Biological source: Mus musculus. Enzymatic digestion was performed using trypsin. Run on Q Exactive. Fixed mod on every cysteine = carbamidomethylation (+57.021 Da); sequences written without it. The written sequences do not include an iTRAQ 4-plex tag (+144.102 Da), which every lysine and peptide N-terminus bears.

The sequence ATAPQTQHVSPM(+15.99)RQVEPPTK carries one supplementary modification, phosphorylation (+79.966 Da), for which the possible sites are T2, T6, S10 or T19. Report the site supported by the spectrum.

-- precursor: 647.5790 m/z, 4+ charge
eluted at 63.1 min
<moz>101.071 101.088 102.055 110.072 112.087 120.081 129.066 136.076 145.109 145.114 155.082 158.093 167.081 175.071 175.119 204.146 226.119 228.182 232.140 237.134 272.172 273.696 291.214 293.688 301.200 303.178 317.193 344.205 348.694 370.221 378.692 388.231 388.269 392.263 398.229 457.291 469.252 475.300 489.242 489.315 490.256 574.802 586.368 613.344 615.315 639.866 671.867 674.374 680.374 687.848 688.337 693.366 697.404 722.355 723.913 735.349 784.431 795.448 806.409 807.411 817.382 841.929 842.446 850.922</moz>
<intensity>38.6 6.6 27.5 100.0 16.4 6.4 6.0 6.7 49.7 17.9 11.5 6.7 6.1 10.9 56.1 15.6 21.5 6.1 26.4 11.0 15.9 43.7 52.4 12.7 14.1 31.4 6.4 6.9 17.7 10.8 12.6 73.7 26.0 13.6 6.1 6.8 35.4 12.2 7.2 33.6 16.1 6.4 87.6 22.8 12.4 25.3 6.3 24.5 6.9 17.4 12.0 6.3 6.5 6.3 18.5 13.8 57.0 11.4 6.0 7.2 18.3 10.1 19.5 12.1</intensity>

The assignment to S10 agrees with b8 2+ at 490.256 and b7 at 842.446, while the assignment to T6 does not. It is S10, and not T2, that fits b3 at 388.231, b5 at 613.344 and b7 at 842.446. y2 at 392.263, y3 at 489.315 and y4 at 586.368 can be matched with the modification on S10, but not with it on T19. Site: S10. Peptide: ATAPQTQHVS(+79.97)PM(+15.99)RQVEPPTK.

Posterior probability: 0.98
Annotation: imm(Q) at 101.071 | imm(E) at 102.055 | imm(H) at 110.072 | imm(R-NH3) at 112.087 | cleaved tag at 145.109 | y1 at 291.214 | y4 2+ at 293.688 | b2 at 317.193 | b3-H2O at 370.221 | b3 at 388.231 | y2 at 392.263 | y3 at 489.315 | b8 2+ at 490.256 | y4 at 586.368 | b5 at 613.344 | y10-CH4SO 2+ at 639.866 | y10 2+ at 671.867 | y5-H2O at 697.404 | b7 at 842.446